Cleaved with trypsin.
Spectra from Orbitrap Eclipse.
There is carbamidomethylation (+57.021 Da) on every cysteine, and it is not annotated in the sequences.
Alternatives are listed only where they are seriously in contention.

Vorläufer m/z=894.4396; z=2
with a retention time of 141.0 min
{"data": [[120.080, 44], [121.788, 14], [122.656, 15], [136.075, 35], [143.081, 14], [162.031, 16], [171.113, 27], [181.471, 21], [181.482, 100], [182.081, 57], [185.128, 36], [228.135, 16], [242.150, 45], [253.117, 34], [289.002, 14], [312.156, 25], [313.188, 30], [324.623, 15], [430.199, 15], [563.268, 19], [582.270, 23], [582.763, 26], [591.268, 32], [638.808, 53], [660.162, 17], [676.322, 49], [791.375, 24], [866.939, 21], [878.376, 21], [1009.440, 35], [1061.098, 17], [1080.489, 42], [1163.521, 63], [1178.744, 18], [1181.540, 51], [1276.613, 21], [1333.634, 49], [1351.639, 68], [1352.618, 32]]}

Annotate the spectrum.
y1	182.081
y2	253.117
b2	185.128
b5	563.268
b7	791.375
b9	1009.440
b10	1080.489
b11	1181.540
b13	1351.639
b11-H2O	1163.521
b12-H2O	1276.613
b13-H2O	1333.634
int AA	143.081
int LG	171.113
int GLA	242.150
int GLAA	313.188
immonium F	120.080
immonium Y	136.075

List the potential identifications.
LAACFLDSMATLGLAAY (prob. 99%)

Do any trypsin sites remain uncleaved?
None were missed.

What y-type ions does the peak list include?
y1 and y2.

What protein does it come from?
Glycogen phosphorylase, brain form (PYGB, P11216), residues 140 to 156 (not unique: other genes encoding it, 3).